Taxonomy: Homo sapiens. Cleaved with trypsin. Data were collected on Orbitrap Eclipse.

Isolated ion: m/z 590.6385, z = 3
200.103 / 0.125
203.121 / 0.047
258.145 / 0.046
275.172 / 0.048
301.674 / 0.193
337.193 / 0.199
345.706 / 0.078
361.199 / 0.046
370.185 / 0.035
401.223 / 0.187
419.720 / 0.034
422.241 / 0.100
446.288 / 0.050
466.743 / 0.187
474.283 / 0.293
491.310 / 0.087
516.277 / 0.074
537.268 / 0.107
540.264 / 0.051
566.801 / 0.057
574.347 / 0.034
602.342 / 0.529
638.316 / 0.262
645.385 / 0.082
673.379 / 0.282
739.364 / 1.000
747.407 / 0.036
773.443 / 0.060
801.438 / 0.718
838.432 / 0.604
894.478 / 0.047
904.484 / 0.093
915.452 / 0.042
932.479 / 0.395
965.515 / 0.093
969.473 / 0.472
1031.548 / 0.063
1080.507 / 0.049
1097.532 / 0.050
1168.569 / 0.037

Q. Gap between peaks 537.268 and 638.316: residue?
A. Gap of 101.048 observed, consistent with residue mass 101.048 for threonine (T).

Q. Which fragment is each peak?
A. 275.172 [y2] | 422.241 [y3] | 537.268 [y4] | 638.316 [y5] | 739.364 [y6] | 370.185 [y6 2+] | 838.432 [y7] | 419.720 [y7 2+] | 969.473 [y8] | 1097.532 [y9] | 1168.569 [y10] | 361.199 [b3] | 474.283 [b4] | 602.342 [b5] | 301.674 [b5 2+] | 673.379 [b6] | 337.193 [b6 2+] | 801.438 [b7] | 401.223 [b7 2+] | 932.479 [b8] | 466.743 [b8 2+] | 1031.548 [b9] | 516.277 [b9 2+] | 566.801 [b10 2+] | 258.145 [y2-NH3] | 1080.507 [y9-NH3] | 540.264 [y9-H2O 2+] | 915.452 [b8-NH3] | 446.288 [a4] | 574.347 [a5] | 645.385 [a6] | 773.443 [a7] | 904.484 [a8] | 200.103 [internal QA]

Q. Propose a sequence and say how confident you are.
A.
1. RFGIQAQMVTTDFQK - secure, 99%

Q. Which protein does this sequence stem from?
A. Proteasome subunit beta type-3 (PSMB3, P49720), residues 27 to 41.